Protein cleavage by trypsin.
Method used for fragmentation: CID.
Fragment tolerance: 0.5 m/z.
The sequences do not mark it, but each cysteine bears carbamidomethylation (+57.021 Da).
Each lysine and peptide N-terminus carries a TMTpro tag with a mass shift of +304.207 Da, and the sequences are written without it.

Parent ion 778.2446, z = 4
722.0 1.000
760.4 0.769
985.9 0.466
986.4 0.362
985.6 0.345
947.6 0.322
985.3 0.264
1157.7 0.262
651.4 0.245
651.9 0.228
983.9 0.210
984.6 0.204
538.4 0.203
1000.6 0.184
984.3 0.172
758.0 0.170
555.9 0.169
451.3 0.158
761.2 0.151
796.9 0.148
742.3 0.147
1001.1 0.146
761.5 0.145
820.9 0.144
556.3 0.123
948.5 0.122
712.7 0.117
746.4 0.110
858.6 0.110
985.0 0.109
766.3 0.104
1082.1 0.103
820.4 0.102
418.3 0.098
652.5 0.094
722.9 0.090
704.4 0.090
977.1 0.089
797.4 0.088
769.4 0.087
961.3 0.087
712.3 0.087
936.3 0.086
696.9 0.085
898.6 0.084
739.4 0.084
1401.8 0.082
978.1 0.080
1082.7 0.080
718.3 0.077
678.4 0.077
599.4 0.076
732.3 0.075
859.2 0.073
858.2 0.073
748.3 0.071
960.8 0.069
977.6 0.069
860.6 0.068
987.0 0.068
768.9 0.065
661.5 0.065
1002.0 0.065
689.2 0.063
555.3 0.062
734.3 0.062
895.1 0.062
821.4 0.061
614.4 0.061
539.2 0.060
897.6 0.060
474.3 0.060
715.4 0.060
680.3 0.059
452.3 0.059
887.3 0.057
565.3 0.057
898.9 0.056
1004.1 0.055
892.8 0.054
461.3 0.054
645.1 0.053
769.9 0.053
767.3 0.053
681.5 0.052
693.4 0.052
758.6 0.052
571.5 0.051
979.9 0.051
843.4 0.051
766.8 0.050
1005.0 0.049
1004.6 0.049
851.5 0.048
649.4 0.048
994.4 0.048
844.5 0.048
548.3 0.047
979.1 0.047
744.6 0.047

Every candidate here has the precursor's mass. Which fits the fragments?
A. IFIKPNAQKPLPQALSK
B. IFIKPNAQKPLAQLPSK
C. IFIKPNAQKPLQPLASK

A - IFIKPNAQKPLPQALSK.

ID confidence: 0.99
Peak assignments: 418.3 b1 | 451.3 y1 | 452.3 y1 isotope | 474.3 y6^2+ | 538.4 y2 | 539.2 y2 isotope | 555.9 b4^2+ | 565.3 b2 | 651.4 y3 | 678.4 b3 | 696.9 b7^2+ | 722.0 b11^3+ | 858.6 b15^3+ | 895.1 y11^2+ | 947.6 y6 | 948.5 y6 isotope | 977.1 b9^2+ | 1000.6 y13^2+ | 1082.1 b11^2+ | 1157.7 y8